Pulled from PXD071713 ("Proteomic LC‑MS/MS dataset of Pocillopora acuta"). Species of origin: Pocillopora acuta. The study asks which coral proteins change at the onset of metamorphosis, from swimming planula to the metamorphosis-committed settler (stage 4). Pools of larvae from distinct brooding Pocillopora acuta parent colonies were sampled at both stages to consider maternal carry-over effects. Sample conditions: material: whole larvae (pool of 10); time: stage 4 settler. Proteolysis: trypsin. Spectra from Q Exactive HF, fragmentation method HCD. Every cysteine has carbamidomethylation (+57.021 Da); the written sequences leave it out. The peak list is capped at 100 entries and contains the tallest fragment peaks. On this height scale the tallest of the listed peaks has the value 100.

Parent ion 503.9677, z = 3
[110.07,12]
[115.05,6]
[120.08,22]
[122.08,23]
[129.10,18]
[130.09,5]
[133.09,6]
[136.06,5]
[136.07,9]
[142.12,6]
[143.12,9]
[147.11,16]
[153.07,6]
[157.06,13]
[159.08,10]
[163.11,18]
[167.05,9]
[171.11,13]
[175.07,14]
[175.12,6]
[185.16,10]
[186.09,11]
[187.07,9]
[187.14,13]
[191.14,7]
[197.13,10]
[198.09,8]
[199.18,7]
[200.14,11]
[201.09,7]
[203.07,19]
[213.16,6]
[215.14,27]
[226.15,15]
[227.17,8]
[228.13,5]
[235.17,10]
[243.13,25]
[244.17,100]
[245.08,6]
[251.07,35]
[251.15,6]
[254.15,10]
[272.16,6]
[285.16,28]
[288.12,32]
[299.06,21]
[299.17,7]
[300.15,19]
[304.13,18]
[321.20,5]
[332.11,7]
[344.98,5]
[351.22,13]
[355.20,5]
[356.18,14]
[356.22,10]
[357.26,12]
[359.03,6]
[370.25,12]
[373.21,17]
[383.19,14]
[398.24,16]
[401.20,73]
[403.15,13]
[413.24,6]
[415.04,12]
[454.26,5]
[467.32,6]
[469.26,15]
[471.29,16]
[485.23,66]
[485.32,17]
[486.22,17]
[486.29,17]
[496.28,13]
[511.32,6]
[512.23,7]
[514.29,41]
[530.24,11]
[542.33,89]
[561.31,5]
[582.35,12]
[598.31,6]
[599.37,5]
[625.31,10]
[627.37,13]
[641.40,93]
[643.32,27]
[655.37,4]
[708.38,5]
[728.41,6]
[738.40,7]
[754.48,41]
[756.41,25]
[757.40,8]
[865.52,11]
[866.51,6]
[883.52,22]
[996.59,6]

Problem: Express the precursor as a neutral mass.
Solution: The value is 1508.881 Da, the product of (m/z − 1.00728) and 3.

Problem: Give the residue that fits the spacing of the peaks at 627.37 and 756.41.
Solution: The match is glutamate (E): gap 129.04, residue mass 129.04.

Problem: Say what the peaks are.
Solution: y1 +K at 147.11 | y2 +P at 244.17 | y4 +NL at 471.29 | y5 +A at 542.33 | y6 +V at 641.40 | y6^2 at 321.20 | y7 +I at 754.48 | y8 +E at 883.52 | b2 +IT at 215.14 | b3 +G at 272.16 | b4 +E at 401.20 | b5 +I at 514.29 | b6 +L at 627.37 | b7 +E at 756.41 | y1-H2O at 129.10 | y1-NH3 at 130.09 | y2-H2O at 226.15 | y4-NH3 at 454.26 | y8-H2O at 865.52 | y8-NH3 at 866.51 | b2-H2O at 197.13 | b3-H2O at 254.15 | b4-H2O at 383.19 | b5-H2O at 496.28 | b7-H2O at 738.40 | a2 at 187.14 | a4 at 373.21 | a5 at 486.29 | a6 at 599.37 | VA-CO internal at 143.12 | TG internal at 159.08 | VA internal at 171.11 | IV-CO internal at 185.16 | AN internal at 186.09 | GE internal at 187.07 | IL-CO internal at 199.18 | NL-CO internal at 200.14 | IV internal at 213.16 | IL internal at 227.17 | NL internal at 228.13 | EI internal at 243.13 | TGE internal at 288.12 | GEI internal at 300.15 | EIL internal at 356.22 | IVAN internal at 398.24 | GEIL internal at 413.24

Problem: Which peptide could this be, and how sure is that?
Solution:
1) ITGEILEIVANLPK | high

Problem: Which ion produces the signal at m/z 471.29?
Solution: Ion y4 is the peak at m/z 471.29: the last 4 residues (NLPK), charge 1+.

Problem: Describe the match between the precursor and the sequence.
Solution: Using the theoretical m/z of 503.9677, one obtains an error of -0.1 ppm.

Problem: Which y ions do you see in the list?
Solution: y1, y2, y4, y5, y6, y7 and y8.